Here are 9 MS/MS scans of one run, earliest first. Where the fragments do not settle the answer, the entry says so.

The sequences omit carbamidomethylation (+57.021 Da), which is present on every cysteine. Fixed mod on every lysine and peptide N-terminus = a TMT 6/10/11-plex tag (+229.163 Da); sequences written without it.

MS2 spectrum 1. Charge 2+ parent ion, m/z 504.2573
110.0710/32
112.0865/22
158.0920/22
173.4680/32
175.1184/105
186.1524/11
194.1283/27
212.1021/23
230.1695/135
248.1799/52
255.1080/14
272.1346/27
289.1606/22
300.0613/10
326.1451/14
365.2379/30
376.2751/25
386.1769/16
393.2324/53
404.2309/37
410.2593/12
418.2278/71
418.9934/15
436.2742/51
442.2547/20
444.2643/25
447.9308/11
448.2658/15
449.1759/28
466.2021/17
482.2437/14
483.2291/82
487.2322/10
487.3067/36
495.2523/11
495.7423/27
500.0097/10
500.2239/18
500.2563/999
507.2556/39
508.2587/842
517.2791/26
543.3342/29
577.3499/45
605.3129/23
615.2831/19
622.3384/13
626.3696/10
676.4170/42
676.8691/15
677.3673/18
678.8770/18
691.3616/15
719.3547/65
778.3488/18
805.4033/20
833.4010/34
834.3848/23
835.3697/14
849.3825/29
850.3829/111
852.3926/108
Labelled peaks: no assignments
Putative peptide: unidentified

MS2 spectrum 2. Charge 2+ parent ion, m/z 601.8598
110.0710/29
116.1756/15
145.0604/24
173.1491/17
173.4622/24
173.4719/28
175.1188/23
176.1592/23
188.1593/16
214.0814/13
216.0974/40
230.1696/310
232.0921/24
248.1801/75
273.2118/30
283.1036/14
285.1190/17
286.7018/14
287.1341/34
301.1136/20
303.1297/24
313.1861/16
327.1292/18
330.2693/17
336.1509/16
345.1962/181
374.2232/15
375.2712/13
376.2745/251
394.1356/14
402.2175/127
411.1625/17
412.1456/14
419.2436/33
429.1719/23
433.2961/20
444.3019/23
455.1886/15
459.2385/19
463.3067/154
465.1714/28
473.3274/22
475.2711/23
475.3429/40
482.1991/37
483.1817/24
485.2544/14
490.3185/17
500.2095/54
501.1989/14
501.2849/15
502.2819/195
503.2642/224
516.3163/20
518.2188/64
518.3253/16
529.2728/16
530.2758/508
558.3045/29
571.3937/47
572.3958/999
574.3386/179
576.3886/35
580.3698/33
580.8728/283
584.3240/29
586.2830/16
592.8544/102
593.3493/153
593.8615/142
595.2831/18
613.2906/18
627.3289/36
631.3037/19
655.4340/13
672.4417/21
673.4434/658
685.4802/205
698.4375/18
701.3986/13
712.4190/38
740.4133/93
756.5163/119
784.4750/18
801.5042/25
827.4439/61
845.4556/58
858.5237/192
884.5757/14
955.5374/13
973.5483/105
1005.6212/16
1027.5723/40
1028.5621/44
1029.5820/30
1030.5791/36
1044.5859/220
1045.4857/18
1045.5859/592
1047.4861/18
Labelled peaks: no assignments
Putative peptide: no confident match

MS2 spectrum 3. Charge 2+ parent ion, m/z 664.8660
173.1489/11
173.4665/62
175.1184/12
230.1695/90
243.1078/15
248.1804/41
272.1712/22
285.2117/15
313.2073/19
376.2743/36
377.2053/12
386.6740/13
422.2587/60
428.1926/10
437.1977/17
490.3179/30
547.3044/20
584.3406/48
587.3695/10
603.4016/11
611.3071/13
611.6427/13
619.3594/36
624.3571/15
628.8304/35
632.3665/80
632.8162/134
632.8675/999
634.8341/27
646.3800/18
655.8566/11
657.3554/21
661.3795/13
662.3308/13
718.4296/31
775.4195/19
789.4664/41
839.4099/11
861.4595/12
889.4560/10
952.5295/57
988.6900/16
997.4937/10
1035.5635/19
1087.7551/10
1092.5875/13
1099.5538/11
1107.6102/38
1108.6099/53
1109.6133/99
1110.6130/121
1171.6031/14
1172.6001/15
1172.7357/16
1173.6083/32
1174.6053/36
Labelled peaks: 230.1695 whole tag | 376.2743 y(1) | 377.2053 b(1) | 547.3044 b(3)-CH4SO | 603.4016 y(4) | 611.3071 b(3) | 632.8675 parent-CH4SO 2+ | 655.8566 parent-H2O 2+ | 662.3308 b(4)-CH4SO | 718.4296 y(5) | 889.4560 b(7)-CH4SO | 952.5295 y(7)
Putative peptide: M[Oxidation]AYDAGVK
Chance of being right: 50%
Could also be: none in contention

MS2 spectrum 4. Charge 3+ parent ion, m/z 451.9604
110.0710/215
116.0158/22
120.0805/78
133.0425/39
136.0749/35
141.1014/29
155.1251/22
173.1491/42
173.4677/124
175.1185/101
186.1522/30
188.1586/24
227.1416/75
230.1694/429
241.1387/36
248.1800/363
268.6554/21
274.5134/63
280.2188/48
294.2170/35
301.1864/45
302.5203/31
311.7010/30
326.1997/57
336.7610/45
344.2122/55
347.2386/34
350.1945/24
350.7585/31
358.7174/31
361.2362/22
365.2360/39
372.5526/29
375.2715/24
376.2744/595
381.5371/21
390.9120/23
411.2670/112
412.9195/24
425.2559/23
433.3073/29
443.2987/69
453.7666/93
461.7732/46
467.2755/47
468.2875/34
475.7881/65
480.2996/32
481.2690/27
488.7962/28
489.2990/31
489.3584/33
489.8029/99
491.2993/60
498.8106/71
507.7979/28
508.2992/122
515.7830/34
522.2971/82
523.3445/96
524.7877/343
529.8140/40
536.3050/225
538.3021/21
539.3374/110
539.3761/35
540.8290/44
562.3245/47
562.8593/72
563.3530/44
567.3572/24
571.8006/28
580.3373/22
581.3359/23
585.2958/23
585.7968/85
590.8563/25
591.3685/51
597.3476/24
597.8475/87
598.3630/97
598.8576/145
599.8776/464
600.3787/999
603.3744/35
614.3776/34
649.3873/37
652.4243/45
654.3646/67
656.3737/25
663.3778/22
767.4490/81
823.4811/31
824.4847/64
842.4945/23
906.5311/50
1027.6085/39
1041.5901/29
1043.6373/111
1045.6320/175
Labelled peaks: no assignments
Putative peptide: unknown

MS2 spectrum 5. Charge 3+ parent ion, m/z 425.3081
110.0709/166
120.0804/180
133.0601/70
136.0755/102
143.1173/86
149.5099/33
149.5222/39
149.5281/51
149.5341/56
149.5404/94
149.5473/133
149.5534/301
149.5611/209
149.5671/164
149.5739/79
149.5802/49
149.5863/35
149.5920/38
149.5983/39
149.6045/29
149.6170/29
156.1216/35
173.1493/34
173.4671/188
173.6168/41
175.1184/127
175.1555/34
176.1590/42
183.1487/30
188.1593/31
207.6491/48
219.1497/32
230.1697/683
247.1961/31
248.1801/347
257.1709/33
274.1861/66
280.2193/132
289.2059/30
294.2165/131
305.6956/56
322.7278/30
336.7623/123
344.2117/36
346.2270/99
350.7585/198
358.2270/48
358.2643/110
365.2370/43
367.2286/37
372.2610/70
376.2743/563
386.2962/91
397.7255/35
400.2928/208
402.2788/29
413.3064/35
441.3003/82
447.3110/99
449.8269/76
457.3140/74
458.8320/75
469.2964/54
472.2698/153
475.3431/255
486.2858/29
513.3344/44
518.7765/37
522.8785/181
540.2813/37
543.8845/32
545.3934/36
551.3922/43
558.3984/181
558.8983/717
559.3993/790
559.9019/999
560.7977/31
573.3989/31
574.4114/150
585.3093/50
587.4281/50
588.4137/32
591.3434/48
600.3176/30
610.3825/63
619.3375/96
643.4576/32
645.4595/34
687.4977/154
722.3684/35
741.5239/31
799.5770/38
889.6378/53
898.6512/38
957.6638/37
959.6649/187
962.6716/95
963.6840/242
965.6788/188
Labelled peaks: no assignments
Putative peptide: unidentified

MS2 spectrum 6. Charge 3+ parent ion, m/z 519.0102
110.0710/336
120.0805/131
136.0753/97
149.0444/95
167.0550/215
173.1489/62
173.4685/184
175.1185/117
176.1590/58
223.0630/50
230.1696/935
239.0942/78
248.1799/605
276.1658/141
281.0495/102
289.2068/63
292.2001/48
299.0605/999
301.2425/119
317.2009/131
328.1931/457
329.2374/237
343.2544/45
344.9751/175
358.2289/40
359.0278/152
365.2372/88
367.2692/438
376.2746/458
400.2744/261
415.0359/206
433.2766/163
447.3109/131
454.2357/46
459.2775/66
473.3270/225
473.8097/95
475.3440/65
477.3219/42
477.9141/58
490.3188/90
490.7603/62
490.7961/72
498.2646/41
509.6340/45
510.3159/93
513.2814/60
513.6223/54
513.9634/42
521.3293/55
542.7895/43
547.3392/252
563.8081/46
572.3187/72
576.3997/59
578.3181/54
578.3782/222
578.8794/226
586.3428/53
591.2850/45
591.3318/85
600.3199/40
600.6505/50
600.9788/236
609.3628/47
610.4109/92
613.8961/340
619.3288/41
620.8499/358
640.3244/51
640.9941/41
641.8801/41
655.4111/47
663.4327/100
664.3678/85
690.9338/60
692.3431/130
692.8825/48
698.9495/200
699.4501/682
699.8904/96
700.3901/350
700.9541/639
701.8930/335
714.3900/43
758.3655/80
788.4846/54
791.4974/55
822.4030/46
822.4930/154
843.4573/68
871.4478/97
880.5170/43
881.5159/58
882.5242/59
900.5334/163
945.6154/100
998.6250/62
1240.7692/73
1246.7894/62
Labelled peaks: 230.1696 whole tag | 301.2425 a(1) | 329.2374 b(1) | 367.2692 y(2) 2+ | 376.2746 y(1) | 400.2744 b(2) | 578.3782 y(6) 2+ | 578.8794 y(6) 2+ iso1 | 610.4109 b(4) | 613.8961 y(7) 2+ | 822.4930 b(6) | 945.6154 y(4)
Putative peptide: VAPLPDKK
Chance of being right: 55%
Could also be: none in contention

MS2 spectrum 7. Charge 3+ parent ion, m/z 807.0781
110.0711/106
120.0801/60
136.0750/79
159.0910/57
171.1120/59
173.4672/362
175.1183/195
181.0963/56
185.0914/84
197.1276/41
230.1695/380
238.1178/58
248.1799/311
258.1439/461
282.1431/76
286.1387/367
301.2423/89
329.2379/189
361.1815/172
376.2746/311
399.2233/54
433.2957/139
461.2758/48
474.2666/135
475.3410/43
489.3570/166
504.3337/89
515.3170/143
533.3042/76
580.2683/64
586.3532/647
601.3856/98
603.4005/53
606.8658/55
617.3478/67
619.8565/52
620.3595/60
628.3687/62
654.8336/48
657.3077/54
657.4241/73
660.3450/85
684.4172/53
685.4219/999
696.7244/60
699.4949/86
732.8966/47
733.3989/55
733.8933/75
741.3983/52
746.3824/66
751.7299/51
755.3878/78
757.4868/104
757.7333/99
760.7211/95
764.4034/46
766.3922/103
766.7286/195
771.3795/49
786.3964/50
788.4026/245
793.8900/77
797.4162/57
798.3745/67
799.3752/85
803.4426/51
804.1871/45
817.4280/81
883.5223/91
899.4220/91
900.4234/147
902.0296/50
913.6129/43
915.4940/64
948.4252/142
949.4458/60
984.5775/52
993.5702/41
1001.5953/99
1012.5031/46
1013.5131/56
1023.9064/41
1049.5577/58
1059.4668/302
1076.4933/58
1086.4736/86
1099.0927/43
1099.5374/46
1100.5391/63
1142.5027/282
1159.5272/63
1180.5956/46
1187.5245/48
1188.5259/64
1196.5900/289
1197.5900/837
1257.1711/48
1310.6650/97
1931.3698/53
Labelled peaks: no assignments
Putative peptide: not identified

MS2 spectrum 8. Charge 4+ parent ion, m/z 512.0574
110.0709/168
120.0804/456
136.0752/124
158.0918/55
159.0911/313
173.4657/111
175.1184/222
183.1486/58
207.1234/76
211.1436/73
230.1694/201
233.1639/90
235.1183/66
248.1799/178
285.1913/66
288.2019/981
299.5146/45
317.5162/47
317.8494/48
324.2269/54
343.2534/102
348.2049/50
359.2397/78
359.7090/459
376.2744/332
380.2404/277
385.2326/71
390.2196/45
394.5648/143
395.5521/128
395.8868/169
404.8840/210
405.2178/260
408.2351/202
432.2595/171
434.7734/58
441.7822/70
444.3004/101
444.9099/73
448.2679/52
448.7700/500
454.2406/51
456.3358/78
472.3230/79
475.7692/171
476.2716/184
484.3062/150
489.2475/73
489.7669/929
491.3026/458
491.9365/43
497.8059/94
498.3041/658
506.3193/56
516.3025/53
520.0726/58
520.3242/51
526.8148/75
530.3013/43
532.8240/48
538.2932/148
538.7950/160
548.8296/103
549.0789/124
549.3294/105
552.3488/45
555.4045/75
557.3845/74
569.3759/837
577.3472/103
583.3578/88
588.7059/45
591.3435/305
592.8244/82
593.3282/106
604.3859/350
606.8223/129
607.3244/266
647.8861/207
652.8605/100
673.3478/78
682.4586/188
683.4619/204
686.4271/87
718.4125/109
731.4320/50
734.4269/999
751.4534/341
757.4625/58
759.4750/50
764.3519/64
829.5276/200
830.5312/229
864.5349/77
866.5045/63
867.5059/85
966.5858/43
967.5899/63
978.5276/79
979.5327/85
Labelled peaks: 110.0709 immonium H | 120.0804 immonium F | 159.0911 immonium W | 230.1694 whole tag | 299.5146 b(4) 3+ | 376.2744 y(1) | 380.2404 b(3) 2+ | 394.5648 b(6) 3+ | 432.2595 b(7) 3+ | 448.7700 b(4) 2+ | 491.3026 y(2) | 498.3041 b(5) 2+ | 591.3435 b(6) 2+ | 604.3859 y(3) | 647.8861 b(7) 2+ | 734.4269 y(4)-NH3 | 751.4534 y(4) | 759.4750 b(3) | 864.5349 y(5)
Putative peptide: KGDHVWLFLDK
Chance of being right: 95%
Could also be: none in contention
Calculated monoisotopic mass: 2044.2078 Da
Share of listed intensity explained: 36%
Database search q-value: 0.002

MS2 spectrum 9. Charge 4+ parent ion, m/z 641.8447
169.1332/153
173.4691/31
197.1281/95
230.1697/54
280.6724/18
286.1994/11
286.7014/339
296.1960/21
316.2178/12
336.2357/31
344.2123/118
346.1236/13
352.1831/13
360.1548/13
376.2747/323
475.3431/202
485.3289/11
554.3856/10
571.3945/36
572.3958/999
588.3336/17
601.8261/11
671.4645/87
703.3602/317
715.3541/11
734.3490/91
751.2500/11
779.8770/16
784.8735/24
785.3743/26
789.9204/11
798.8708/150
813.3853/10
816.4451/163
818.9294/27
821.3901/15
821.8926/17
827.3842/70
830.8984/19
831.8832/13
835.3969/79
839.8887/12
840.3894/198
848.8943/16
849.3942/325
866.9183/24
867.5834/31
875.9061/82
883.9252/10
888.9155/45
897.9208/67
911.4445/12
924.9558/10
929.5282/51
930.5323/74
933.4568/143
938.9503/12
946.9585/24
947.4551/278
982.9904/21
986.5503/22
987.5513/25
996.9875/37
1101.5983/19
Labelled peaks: no assignments
Putative peptide: not identified

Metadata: Species: Thermochaetoides thermophila. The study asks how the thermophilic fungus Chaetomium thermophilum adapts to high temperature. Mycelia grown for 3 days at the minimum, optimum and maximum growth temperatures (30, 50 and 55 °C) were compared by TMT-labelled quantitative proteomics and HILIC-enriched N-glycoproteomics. Sample details: strain: CGMCC 3.17990; material: mycelium; medium: CCM medium; time: 3 days growth; temperature: 30, 50 and 55 °C mixed in one TMT set; fraction: 17. Protein cleavage by trypsin. Measured on Q Exactive Plus (HCD).